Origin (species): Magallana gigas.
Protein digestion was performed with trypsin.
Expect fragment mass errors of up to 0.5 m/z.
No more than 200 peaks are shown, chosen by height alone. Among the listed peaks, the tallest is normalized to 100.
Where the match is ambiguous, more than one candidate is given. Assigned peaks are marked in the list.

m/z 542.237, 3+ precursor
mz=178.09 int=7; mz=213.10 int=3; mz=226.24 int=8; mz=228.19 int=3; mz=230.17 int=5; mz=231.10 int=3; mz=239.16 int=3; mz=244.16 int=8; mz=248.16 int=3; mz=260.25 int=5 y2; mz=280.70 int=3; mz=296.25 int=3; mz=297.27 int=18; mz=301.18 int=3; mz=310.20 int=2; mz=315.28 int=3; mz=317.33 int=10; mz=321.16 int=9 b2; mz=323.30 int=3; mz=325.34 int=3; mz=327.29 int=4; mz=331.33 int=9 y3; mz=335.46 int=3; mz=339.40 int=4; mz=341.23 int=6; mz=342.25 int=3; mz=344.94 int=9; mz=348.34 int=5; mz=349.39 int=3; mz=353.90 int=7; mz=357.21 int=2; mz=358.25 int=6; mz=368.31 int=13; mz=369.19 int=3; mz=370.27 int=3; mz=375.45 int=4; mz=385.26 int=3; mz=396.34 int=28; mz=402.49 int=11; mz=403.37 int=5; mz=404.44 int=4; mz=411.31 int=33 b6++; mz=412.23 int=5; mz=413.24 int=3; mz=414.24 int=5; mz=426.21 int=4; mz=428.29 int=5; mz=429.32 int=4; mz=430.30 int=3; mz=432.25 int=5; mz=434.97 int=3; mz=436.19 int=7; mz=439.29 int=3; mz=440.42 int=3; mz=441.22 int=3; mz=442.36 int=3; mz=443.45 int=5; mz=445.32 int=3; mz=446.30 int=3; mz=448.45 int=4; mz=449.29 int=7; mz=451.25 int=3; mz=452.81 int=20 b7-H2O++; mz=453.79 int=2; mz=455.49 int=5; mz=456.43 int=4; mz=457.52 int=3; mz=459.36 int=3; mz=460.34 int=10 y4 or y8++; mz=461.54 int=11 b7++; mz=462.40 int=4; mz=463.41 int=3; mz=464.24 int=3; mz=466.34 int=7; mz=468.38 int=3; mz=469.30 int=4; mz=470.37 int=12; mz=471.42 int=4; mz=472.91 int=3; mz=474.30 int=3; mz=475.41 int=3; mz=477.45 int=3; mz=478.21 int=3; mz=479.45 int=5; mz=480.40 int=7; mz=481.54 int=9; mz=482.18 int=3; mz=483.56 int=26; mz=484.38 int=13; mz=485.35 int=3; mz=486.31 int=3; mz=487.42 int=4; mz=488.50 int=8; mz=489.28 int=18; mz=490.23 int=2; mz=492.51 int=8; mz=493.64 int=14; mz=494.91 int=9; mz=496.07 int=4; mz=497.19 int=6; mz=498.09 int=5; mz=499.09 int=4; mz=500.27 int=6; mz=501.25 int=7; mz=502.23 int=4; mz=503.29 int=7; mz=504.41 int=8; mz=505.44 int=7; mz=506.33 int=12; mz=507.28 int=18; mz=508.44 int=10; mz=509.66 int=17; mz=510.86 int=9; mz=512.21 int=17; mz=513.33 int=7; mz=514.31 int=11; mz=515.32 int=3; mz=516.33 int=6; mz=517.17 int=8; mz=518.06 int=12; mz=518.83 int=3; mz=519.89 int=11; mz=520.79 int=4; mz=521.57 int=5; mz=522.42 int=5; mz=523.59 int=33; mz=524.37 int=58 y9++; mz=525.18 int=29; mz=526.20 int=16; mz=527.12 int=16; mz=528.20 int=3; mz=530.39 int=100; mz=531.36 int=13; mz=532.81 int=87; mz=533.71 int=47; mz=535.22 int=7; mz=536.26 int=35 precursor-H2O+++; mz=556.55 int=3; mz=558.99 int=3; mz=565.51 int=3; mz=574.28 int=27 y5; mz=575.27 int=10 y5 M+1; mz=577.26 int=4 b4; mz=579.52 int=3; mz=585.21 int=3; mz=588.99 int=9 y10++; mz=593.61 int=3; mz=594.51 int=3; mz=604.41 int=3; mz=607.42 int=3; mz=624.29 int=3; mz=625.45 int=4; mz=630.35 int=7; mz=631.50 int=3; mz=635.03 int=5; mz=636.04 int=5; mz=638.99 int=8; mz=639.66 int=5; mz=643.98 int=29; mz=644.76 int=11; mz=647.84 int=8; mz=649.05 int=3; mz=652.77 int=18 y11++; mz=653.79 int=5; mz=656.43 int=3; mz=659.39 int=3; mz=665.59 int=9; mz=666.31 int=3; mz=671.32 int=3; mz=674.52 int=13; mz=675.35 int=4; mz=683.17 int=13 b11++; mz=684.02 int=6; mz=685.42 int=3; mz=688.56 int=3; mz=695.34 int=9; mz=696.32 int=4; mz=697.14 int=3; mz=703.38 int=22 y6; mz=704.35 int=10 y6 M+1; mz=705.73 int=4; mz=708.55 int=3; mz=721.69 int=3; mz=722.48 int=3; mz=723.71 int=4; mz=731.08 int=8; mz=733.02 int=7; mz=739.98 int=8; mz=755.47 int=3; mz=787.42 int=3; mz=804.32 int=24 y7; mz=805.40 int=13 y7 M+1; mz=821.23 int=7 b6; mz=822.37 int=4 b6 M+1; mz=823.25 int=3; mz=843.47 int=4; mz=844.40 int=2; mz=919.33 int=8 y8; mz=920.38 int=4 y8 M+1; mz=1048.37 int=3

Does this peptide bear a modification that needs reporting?
Yes. Modification entry: carbamidomethylation on C1 and carbamidomethylation on C2.

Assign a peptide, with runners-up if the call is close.
C[Carbamidomethyl]C[Carbamidomethyl]QKEDTENEALK
Match probability: 0.99

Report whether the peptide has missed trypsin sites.
No cut occurred after K4, so the count is 1.

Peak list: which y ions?
y2, y3, y5, y6, y7, y8, y9, y10 and y11.